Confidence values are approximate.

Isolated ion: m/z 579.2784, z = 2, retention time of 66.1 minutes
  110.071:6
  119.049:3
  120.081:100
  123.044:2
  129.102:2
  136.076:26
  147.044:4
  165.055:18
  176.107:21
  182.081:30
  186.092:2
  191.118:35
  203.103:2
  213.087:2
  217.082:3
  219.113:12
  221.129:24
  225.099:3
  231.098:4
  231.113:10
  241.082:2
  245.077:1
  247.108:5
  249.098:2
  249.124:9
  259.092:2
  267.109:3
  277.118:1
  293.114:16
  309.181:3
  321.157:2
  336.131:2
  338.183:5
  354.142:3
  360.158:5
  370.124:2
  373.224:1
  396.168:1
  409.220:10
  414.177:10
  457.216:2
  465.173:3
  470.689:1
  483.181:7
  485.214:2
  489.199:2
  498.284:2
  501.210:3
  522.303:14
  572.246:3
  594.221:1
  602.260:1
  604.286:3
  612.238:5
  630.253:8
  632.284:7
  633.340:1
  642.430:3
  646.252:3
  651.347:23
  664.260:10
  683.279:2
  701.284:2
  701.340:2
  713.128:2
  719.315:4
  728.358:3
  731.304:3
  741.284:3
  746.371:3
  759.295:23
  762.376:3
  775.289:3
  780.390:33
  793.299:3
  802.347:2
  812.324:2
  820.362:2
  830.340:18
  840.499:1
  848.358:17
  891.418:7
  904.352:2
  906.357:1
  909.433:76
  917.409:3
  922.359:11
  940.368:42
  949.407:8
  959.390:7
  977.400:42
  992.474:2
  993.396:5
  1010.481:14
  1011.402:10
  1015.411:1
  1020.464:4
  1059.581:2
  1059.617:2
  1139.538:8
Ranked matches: {"FTEEELARY": "99%"}
Modifications: none | Theoretical neutral mass: 1156.5401 Da | Bond coverage: 8 of 8 | Observed mass: 1156.542 Da
Interpreted peaks:
ion	m/z
y1	182.081
y2	338.183
y3	409.220
y4	522.303
y5	651.347
y6	780.390
y7	909.433
y8	1010.481
b2	249.124
y2-NH3	321.157
y5-H2O	633.340
y6-H2O	762.376
y7-H2O	891.418
y8-H2O	992.474
b2-H2O	231.113
b3-H2O	360.158
b4-H2O	489.199
a2	221.129
internal TE-CO	203.103
internal TE-H2O	213.087
internal TE	231.098
internal EE-H2O	241.082
internal EE	259.092
immonium F	120.081
immonium Y	136.076
Probable co-eluting peptide: FAFEHSEEY (2+), giving b2 219.113, b5 632.284, y5 664.260, b6 719.315, y6 793.299, b7 848.358, y7 940.368, b8 977.400, y8 1011.402

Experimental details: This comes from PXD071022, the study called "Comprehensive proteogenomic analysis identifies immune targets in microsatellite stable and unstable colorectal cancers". organism=Homo sapiens. Experimental condition: material: primary tumor tissue (colon); clinical group: colorectal adenocarcinoma; extract: HLA class I peptides (W6/32 immunoprecipitation). Proteolytic digestion was not part of the sample preparation. Instrument for these spectra: Orbitrap Ascend.